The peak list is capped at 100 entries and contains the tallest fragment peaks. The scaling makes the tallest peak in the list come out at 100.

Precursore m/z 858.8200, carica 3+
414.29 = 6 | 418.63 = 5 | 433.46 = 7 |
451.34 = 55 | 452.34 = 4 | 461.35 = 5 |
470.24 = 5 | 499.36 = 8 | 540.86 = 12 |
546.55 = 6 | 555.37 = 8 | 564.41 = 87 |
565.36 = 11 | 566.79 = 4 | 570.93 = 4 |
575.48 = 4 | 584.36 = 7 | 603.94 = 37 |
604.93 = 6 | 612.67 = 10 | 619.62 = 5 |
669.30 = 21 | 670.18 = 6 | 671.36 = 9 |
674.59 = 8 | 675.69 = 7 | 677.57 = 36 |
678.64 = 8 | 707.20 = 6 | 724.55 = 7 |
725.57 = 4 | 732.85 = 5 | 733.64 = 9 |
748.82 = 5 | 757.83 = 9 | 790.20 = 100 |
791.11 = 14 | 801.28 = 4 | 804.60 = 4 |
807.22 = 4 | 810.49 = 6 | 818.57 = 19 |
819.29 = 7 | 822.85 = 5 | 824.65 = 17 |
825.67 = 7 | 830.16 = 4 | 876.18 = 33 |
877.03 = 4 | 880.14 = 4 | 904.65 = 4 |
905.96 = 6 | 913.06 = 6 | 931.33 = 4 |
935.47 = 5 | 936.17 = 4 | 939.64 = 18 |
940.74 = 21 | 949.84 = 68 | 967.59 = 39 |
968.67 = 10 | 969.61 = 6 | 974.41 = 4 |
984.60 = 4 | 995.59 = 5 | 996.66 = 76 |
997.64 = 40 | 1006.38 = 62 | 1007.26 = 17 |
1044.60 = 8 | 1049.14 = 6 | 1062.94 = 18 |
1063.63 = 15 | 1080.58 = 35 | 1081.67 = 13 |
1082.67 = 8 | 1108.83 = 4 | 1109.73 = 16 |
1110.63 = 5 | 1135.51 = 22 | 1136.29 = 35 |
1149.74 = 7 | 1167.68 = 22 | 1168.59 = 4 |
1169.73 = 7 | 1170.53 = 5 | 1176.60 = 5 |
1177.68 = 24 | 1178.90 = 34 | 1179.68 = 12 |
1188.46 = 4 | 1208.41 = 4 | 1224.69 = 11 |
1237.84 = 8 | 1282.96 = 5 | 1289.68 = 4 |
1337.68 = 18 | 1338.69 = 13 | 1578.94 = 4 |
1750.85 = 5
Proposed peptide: [+304.2054]-IM[+15.9949]C[+57.0215]EILSGLQLGDFLIK[+304.2054]
Assignment confidence: very strong
Calculated mass: 2573.4422 Da
Precursor mass error: -1.6 ppm
Share of listed intensity explained: 69%
Backbone bonds with an ion: 12 of 16
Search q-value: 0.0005
Order not shown by the fragments: I1-I5
Identified fragments:
y1	451.34
y1 isotope	452.34
b6 2+	540.86
y7 2+	555.37
y2	564.41
b8-H2O 2+	603.94
b8 2+	612.67
y8 2+	619.62
b9 2+	669.30
y3	677.57
y3 isotope	678.64
b10 2+	733.64
b11 2+	790.20
y12 2+	804.60
b12 2+	818.57
y4	824.65
y4 isotope	825.67
b13 2+	876.18
y5	939.64
b14-H2O 2+	940.74
b14 2+	949.84
b5	967.59
b5 isotope	968.67
y6	996.66
y6 isotope	997.64
b15 2+	1006.38
b16 2+	1062.94
b6-NH3	1063.63
b6	1080.58
b6 isotope	1081.67
y7	1109.73
y7 isotope	1110.63
b7-H2O	1149.74
b7	1167.68
b7 isotope	1168.59
b8	1224.69
y8	1237.84
b9	1337.68
b9 isotope	1338.69
b11	1578.94

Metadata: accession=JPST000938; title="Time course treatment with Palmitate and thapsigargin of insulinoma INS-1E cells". The sample was sourced from Rattus rattus. Experimental condition: material: INS-1E insulinoma cells; strain: INS-1E. Proteins were cut into peptides with trypsin. The peptide ions were fragmented by CID; the mass spectrometer was LTQ Orbitrap Velos. The fragment scans are low resolution (about ±0.5 m/z).